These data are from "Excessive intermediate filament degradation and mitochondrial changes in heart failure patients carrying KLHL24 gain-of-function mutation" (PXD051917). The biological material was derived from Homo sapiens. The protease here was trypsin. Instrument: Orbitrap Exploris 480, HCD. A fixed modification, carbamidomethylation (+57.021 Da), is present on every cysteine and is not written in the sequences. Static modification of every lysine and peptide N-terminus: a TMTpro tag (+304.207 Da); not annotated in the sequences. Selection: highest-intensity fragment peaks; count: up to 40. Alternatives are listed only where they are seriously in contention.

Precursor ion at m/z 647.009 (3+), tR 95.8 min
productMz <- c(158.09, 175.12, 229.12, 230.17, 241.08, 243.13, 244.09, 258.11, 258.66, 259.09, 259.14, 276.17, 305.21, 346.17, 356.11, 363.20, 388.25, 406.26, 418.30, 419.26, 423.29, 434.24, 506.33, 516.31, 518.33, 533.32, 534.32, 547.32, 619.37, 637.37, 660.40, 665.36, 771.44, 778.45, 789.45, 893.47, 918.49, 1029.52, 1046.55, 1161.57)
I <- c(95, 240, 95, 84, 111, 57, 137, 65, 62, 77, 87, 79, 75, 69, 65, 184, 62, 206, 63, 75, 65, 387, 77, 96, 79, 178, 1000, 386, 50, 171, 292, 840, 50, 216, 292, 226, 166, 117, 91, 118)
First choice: TQMLDQEELLASTR (confidence 99%)
Mods: only the fixed ones | Elemental formula: C75[13C]7H140N20[15N]2O29S | Bond coverage: 13 of 13 | Source protein: Kinesin-1 heavy chain (KIF5B, P33176) | Residues: 451-464 | Order not shown by the fragments: none
Interpreted peaks:
b2	534.32
b3	665.36
y4	434.24
y5	547.32
y6	660.40
y7	789.45
y1	175.12
b5	893.47
b4	778.45
b1	406.26
y3	363.20
a3	637.37
y8	918.49
internal-DQ	244.09
y10	1161.57
y9-NH3	1029.52
internal-EE-H2O	241.08
b2-H2O	516.31
y1-NH3	158.09
internal-LD	229.12
y9	1046.55
y2-NH3	259.14
y2	276.17
internal-EE	259.09
a2	506.33
tag ion	305.21
y3-NH3	346.17
internal-QE	258.11
internal-EL	243.13
y7-H2O	771.44